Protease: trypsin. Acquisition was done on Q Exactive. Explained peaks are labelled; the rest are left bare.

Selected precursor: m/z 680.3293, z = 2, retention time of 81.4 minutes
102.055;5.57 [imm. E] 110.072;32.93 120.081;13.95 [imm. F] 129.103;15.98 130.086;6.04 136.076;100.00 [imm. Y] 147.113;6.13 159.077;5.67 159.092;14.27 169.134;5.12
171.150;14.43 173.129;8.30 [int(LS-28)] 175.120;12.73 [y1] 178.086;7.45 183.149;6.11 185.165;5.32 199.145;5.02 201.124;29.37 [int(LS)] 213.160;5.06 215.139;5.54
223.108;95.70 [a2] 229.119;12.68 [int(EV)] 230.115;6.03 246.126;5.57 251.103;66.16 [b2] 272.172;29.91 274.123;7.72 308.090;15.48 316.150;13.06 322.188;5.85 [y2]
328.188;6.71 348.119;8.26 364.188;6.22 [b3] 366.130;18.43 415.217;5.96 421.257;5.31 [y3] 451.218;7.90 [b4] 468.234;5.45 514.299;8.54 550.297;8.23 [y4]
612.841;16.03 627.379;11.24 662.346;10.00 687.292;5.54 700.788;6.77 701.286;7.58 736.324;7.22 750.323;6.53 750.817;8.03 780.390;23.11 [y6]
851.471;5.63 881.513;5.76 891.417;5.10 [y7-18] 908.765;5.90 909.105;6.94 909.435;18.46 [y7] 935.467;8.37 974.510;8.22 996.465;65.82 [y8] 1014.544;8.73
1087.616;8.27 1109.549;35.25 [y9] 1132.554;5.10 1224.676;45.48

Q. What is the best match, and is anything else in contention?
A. SYLSETEEVFR - 90%

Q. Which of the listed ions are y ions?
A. y1, y2, y3, y4, y6, y7, y8 and y9.

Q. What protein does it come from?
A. Putative cathepsin l-like cysteine proteinase b (A0A4D5RGJ6, Ixodes scapularis), residues 42 to 52 (not unique: other genes encoding it, 1).

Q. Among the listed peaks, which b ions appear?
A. b2, b3 and b4.